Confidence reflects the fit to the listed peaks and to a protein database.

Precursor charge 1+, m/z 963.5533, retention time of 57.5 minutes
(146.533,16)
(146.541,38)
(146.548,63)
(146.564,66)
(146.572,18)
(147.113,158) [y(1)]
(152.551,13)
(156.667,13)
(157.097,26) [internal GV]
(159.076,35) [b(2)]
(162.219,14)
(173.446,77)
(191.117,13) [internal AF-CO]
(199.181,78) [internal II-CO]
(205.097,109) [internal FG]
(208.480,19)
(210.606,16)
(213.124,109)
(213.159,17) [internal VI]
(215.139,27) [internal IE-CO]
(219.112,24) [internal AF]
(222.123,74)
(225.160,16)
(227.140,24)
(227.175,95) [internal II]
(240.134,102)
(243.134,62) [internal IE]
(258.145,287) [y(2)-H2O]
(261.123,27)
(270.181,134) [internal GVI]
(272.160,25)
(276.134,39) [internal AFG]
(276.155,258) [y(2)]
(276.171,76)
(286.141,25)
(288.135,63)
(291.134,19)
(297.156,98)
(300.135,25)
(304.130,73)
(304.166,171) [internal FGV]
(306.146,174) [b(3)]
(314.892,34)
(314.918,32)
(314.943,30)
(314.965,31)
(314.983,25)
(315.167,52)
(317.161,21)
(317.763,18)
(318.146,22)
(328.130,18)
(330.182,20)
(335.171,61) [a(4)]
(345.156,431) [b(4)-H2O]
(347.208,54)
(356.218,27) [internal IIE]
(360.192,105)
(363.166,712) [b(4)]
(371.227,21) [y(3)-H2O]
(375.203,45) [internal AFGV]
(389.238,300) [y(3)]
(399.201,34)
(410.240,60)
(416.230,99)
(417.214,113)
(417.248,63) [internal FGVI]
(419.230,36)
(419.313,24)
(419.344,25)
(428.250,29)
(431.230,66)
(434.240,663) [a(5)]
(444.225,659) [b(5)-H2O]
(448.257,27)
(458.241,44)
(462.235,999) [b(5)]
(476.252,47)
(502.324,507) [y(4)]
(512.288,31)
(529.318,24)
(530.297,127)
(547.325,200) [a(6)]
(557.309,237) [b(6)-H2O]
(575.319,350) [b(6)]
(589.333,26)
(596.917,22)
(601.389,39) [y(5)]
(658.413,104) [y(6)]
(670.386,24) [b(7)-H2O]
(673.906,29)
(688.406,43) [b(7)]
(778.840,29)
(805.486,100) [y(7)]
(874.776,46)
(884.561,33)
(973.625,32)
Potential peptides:
1. SAFGVIIEK, probability 99%
Elemental formula: C45H74N10O13; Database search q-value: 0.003; Observed mass: 962.546 Da

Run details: Origin (species): Homo sapiens. Enzyme field: none; sample not digested. What were the spectra measured on? Orbitrap Fusion.